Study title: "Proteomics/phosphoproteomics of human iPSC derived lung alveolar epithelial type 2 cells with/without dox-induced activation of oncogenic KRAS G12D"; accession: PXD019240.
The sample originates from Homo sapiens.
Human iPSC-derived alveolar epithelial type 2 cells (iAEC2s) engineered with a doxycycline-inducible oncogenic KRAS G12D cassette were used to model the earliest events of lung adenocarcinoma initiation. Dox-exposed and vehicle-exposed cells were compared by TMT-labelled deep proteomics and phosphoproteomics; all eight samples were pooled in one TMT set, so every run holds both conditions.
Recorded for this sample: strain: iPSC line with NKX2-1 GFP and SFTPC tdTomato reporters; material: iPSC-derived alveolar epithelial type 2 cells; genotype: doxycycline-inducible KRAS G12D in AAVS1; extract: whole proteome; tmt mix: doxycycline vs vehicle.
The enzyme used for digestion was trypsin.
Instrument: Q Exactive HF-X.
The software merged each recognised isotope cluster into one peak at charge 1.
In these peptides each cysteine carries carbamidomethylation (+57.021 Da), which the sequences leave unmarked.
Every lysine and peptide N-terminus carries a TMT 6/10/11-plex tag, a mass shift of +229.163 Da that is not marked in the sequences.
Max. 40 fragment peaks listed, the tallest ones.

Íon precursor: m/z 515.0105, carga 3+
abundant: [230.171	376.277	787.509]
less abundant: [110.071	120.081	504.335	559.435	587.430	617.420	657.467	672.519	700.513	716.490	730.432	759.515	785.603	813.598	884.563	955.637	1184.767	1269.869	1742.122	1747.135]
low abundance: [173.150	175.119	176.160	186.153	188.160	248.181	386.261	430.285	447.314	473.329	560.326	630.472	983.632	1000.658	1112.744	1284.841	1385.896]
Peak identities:
m/z 376.28: y1 +K
m/z 730.43: y4 +PQE
m/z 587.43: b1 +K
m/z 700.51: b2 +L
m/z 813.60: b3 +L
m/z 447.31: b4-NH3(2+)
m/z 559.44: a1
m/z 672.52: a2
m/z 785.60: a3
m/z 230.17: whole tag
Proposed peptides: {"KLLPQEK": "90%"}
PTMs: only the fixed ones
Chemical formula: C63[13C]12H130N13[15N]3O17
Calculated mass: 1542.0113 Da
Explained intensity: 45%
Bond coverage: 4 of 6
Protein's organism: Homo sapiens
Measured neutral mass: 1542.010 Da